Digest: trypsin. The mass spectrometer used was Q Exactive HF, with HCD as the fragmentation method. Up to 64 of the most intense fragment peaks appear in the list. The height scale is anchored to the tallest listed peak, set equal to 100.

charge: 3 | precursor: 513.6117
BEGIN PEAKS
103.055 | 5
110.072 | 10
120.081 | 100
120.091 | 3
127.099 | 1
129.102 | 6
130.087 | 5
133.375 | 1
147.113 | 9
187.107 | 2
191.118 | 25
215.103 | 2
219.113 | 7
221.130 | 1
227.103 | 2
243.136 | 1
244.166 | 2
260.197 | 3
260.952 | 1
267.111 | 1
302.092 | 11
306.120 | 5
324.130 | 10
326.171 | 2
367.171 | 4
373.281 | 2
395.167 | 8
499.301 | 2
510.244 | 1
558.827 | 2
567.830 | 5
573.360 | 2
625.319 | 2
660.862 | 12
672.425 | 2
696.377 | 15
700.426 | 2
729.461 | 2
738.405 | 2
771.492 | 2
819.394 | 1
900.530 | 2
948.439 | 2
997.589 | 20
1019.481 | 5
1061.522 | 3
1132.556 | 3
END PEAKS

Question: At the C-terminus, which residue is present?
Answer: Lysine, symbol K.

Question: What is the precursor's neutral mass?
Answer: The calculation (m/z − 1.00728) × 3 returns 1537.813 Da.

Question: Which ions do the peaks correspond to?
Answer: 147.113 (y1 +K); 260.197 (y2 +I); 373.281 (y3 +L); 573.360 (y5 +AE); 672.425 (y6 +V); 771.492 (y7 +V); 900.530 (y8 +E); 997.589 (y9 +P); 499.301 (y9^2); 567.830 (y10^2 +H); 660.862 (y12^2 +GE); 696.377 (y13^2 +A); 219.113 (b2 +FA); 129.102 (y1-H2O); 130.087 (y1-NH3); 558.827 (y10-H2O^2); 510.244 (b10-H2O^2); 191.118 (a2); 227.103 (internal-PE); 243.136 (internal-EL); 306.120 (internal-GEH-H2O); 324.130 (internal-GEH); 326.171 (internal-PEV); 395.167 (internal-AGEH); 625.319 (internal-PEVVAE); 110.072 (H immonium); 120.081 (F immonium)

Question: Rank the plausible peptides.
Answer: FAGEHPEVVAELIK, firm

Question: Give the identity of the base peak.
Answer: You are looking at F immonium at m/z 120.081, which corresponds to the immonium ion of phenylalanine.

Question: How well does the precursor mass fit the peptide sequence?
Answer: Theory gives m/z 513.6120; the error is then -0.5 ppm.